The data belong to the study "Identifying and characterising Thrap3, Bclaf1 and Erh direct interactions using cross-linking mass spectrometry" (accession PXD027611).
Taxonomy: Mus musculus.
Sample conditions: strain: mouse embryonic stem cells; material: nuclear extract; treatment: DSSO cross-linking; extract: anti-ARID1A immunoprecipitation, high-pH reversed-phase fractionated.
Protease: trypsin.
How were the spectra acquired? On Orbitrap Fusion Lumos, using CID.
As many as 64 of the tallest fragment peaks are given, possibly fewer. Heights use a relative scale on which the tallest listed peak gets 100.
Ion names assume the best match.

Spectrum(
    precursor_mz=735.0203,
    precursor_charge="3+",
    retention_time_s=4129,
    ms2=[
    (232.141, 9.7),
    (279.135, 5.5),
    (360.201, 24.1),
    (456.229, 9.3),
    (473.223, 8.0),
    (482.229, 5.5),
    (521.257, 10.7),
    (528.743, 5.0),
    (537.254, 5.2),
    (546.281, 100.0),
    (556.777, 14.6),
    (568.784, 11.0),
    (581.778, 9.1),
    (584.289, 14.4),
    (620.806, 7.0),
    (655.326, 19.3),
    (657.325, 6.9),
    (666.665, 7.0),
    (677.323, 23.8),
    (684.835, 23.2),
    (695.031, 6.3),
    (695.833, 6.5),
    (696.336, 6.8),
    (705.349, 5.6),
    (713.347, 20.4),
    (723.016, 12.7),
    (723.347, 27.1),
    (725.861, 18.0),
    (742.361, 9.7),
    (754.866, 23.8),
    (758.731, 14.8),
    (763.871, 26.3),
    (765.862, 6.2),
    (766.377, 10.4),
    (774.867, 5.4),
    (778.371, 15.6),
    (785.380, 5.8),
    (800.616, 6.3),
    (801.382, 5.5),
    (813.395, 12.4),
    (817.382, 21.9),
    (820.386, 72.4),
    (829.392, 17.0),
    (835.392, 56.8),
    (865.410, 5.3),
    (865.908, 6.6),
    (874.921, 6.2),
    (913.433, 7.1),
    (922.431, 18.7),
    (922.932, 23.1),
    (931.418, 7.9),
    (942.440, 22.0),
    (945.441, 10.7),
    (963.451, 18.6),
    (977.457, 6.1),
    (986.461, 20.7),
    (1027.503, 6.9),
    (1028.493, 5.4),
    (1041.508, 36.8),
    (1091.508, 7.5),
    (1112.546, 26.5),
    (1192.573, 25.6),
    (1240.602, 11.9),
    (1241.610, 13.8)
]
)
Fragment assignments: 232.141 = y2 +GR; 360.201 = y3 +Q; 546.281 = y4 +W; 677.323 = y5 +M; 778.371 = y6 +T; 835.392 = y7 +G; 963.451 = y8 +Q; 482.229 = y8(2+); 1091.508 = y9 +Q; 581.778 = y10(2+) +A; 695.833 = y12(2+) +EV; 774.867 = y14(2+) +SA; 456.229 = b5; 584.289 = b6 +Q; 655.326 = b7 +A; 742.361 = b8 +S; 813.395 = b9 +A; 942.440 = b10 +E; 1041.508 = b11 +V; 1112.546 = b12 +A; 1240.602 = b13 +Q; 817.382 = y7-H2O; 945.441 = y8-H2O; 473.223 = y8-H2O(2+); 537.254 = y9-H2O(2+); 765.862 = y14-H2O(2+); 801.382 = y15-H2O(2+); 865.410 = y16-H2O(2+); 865.908 = y16-NH3(2+); 1027.503 = y20-H2O(2+); 696.336 = y12(2+) M+1; 1241.610 = b13 M+1
First choice: MGGPIQASAEVAQQGTMWQGR
Est. probability: 0.99
Molecular formula: C92H147N29O30S2
Calculated monoisotopic mass: 2202.0310 Da
Precursor mass error: +3.7 ppm
Explained intensity: 53%
From protein: AT-rich interactive domain-containing protein 1A (Arid1a, A2BH40)
Residues: 1482-1502
Measured neutral mass: 2202.039 Da
Cleavage: one end was not made by the enzyme
Order not shown by the fragments: M1-I5, G20-R21